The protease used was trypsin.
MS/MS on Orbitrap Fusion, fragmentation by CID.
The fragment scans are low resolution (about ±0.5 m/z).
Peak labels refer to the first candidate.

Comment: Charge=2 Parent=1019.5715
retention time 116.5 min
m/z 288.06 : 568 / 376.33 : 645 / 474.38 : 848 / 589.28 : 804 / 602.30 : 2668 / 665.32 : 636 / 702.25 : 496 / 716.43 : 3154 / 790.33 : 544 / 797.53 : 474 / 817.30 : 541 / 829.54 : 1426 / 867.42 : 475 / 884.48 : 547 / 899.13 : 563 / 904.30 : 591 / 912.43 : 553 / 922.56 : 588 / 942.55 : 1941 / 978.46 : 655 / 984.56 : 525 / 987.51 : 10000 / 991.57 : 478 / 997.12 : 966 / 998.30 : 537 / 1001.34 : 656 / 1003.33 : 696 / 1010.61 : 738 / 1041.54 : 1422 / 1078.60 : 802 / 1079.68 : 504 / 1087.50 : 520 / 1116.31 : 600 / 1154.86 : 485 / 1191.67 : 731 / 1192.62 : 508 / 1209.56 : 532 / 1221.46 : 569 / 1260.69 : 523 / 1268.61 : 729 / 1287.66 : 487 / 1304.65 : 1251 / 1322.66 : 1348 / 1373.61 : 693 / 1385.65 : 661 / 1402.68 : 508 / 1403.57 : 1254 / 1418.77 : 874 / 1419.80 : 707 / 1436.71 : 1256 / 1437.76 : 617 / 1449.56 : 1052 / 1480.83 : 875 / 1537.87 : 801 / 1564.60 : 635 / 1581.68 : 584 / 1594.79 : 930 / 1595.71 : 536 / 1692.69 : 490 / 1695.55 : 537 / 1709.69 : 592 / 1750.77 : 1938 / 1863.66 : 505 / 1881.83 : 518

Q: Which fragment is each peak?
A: 376.33 (y1+ +K[+229.1629]), 602.30 (y3+ +PE), 716.43 (y4+ +N), 829.54 (y5+ +L), 942.55 (y6+ +L), 1041.54 (y7+ +V), 1154.86 (y8+ +L), 1268.61 (y9+ +N), 1480.83 (y11+ +PD), 1537.87 (y12+ +G), 1594.79 (y13+ +G), 912.43 (y16++ +ASA), 884.48 (b10+), 1209.56 (b13+ +LVL), 1322.66 (b14+ +L), 1436.71 (b15+ +N), 867.42 (b10-NH3+), 1078.60 (b12-H2O+), 1191.67 (b13-H2O+), 1304.65 (b14-H2O+), 1418.77 (b15-H2O+), 1010.61 (prec-H2O++), 1079.68 (b12-H2O+ M+1), 1437.76 (b15+ M+1), 1595.71 (y13+ M+1)

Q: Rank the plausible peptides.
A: TLASAGGPDNLVLLNPEK[+229.1629] (confident, 99%)

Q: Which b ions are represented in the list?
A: b10, b13, b14 and b15.

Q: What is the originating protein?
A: Alpha-adducin (ADD1, P35611), residues 331 to 348.